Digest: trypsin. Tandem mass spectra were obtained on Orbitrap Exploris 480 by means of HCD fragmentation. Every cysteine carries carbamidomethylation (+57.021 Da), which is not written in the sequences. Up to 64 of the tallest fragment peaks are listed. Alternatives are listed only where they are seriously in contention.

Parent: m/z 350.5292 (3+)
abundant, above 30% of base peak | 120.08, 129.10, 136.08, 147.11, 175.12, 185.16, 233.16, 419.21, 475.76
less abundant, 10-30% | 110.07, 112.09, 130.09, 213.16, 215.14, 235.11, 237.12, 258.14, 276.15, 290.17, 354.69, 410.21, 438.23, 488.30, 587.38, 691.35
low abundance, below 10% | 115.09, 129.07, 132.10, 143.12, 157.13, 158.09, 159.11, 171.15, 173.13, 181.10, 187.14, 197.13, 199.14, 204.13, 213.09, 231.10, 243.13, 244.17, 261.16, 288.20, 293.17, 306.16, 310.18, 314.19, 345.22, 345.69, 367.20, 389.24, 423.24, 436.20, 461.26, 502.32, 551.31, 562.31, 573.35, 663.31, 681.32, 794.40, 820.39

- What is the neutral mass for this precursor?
  1048.566 Da = 3 × (m/z − 1.00728).

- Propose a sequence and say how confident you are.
  VLEETFRR
Confidence in the match: 0.99

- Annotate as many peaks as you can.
  175.12	y1
290.17	y4^2
354.69	y5^2
419.21	y6^2
475.76	y7^2
213.16	b2
438.23	b7^2
158.09	y1-NH3
314.19	y2-NH3
461.26	y3-NH3
562.31	y4-NH3
691.35	y5-NH3
345.69	y5-H2O^2
820.39	y6-NH3
410.21	y6-H2O^2
185.16	a2
213.09	int ET-H2O
215.14	int LE-CO
231.10	int ET
243.13	int LE
112.09	imm. R-NH3
120.08	imm. F

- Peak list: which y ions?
  y1, y4, y5, y6 and y7.

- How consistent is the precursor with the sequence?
  m/z (calc) = 350.5295; error = -0.7 ppm.